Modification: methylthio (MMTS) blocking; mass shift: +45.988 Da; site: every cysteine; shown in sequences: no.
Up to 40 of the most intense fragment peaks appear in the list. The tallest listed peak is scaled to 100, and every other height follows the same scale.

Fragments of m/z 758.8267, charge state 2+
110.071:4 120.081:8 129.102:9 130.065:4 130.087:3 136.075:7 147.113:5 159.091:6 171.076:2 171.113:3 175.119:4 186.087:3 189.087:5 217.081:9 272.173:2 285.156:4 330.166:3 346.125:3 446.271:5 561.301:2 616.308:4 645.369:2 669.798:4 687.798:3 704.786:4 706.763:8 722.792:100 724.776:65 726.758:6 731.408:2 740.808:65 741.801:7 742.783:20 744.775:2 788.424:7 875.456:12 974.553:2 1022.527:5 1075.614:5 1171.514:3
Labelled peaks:
  175.119 y1 +R
  446.271 y4 +GTI
  561.301 y5 +D
  731.408 y7 +GL
  788.424 y8 +G
  875.456 y9 +S
  1022.527 y10 +F
  1171.514 y11 +C
  217.081 b2 +SE
  346.125 b3 +E
  189.087 a2
  120.081 F immonium
Plausible peptides:
#1 SEECFSGGLDGTIR | secure, 99%
Mods: only the fixed ones | Theoretical neutral mass: 1515.6334 Da | Error: +3.6 ppm | Explained intensity: 16% | Bond coverage: 9 of 13 | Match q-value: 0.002

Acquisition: The digest was prepared with trypsin. Recorded with HCD fragmentation (instrument: Orbitrap Exploris 480).